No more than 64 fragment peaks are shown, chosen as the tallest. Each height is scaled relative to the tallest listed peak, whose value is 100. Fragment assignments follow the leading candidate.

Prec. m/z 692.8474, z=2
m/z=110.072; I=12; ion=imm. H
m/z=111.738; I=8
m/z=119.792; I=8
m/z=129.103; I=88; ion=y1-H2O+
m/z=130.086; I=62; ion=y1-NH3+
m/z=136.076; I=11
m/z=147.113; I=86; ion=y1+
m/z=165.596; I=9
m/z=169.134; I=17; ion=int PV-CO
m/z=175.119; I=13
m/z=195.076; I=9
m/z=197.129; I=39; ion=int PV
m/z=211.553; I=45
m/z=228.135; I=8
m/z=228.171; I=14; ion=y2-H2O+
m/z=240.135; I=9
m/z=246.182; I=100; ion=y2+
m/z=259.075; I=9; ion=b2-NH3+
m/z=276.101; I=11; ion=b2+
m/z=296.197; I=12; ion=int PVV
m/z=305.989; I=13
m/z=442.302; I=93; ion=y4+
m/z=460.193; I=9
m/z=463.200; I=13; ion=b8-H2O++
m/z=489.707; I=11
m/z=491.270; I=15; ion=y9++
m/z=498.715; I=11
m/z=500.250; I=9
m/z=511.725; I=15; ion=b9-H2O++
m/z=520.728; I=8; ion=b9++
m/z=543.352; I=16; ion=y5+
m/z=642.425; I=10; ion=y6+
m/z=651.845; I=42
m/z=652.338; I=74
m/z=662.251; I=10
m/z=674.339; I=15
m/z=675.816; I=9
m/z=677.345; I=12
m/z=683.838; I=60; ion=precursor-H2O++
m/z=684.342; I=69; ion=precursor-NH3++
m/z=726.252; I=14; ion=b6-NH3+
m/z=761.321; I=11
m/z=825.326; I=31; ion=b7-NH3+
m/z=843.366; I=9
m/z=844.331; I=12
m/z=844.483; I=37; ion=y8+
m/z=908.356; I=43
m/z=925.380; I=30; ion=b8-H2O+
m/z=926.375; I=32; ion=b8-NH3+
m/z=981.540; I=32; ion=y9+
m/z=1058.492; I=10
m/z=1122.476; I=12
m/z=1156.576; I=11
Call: QM[+15.9949]QHSDVTPVVK (prob. 0.99)
Formula: C58H97N17O20S; Monoisotopic mass: 1383.6816 Da; Precursor mass error: -1.0 ppm; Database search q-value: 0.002; Protein: Ferredoxin (CD630_02950, Q18D37); Residues: 182-193; Species: Clostridioides difficile; Measured neutral mass: 1383.680 Da; Stretches of unproven order: Q1-M2, S5-D6

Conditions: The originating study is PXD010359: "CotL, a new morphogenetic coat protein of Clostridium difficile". The analysed material came from Clostridioides difficile 630. Spore protein pellets in 8 M urea/100 mM NH4HCO3, sonicated, reduced (TCEP), alkylated (iodoacetamide), digested with Lys-C then trypsin, C18 desalted; nLC-1000 coupled to Q Exactive HF, DDA. Sample conditions: strain: 630; material: spores; extract: total spore proteins, urea 8 M. Protein cleavage by trypsin. Instrument and fragmentation method: Q Exactive HF, HCD.